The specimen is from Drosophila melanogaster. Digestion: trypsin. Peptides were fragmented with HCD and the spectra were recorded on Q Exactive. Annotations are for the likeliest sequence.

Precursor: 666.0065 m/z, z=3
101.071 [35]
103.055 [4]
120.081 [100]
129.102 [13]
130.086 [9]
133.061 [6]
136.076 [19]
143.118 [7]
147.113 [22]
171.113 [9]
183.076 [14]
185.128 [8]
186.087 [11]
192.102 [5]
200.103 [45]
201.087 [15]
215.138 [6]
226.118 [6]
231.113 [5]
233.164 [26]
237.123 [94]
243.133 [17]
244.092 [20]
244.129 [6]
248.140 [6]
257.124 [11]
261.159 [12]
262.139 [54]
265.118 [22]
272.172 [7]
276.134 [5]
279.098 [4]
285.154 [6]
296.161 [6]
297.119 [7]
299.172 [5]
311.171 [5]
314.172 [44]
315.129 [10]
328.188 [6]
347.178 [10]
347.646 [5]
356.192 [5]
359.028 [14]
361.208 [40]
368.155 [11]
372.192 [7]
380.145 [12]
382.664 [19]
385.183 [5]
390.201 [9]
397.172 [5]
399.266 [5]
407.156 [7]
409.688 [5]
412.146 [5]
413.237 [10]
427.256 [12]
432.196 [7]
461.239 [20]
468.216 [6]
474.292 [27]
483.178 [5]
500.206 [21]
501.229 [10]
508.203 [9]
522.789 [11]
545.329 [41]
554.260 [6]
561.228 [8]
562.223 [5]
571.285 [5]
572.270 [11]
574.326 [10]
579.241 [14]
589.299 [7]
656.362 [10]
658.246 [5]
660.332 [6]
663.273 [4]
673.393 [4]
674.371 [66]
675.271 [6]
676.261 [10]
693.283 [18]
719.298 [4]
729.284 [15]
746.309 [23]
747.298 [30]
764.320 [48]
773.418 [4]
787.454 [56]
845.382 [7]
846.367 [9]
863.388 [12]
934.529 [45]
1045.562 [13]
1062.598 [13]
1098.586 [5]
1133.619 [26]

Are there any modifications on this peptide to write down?
No.

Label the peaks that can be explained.
147.11: y1, 262.14: y2, 361.21: y3, 474.29: y4, 545.33: y5, 674.37: y6, 787.45: y7, 934.53: y8, 1133.62: y10, 265.12: b2, 380.15: b3, 508.20: b4, 579.24: b5, 693.28: b6, 764.32: b7, 863.39: b8, 129.10: y1-H2O, 130.09: y1-NH3, 244.13: y2-H2O, 656.36: y6-H2O, 1045.56: y9-NH3, 522.79: y9-H2O++, 561.23: b5-H2O, 675.27: b6-H2O, 676.26: b6-NH3, 746.31: b7-H2O, 747.30: b7-NH3, 845.38: b8-H2O, 846.37: b8-NH3, 237.12: a2, 660.33: precursor-NH3+++, 143.12: int. AV-CO, 171.11: int. AV, 183.08: int. EA-H2O, 185.13: int. AL, 186.09: int. AN, 200.10: int. QA, 201.09: int. EA, 215.14: int. IE-CO, 233.16: int. FI-CO, 243.13: int. IE, 244.09: int. DQ, 248.14: int. QF-CO, 257.12: int. ANA, 261.16: int. FI, 276.13: int. QF, 279.10: int. YD, 285.15: int. NAV, 296.16: int. IEA-H2O, 299.17: int. VAQ, 314.17: int. IEA, 315.13: int. DQA, 328.19: int. LVD, 356.19: int. ANAV, 372.19: int. FIE-H2O, 385.18: int. QANA, 390.20: int. FIE, 407.16: int. YDQ, 413.24: int. EALV, 427.26: int. IEAL, 461.24: int. FIEA, 101.07: immonium Q, 120.08: immonium F, 136.08: immonium Y

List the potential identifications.
TYDQANAVAQFIEALVDK (prob. 0.99)

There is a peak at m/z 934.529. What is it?
The ion observed at m/z 934.529 is y8. It represents the last 8 residues (FIEALVDK), charge 1+.

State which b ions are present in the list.
b2, b3, b4, b5, b6, b7 and b8.

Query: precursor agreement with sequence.
Calculation gives m/z 666.0056, hence an error of +1.4 ppm.

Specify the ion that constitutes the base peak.
What appears at m/z 120.081 is immonium F, namely the immonium ion of phenylalanine.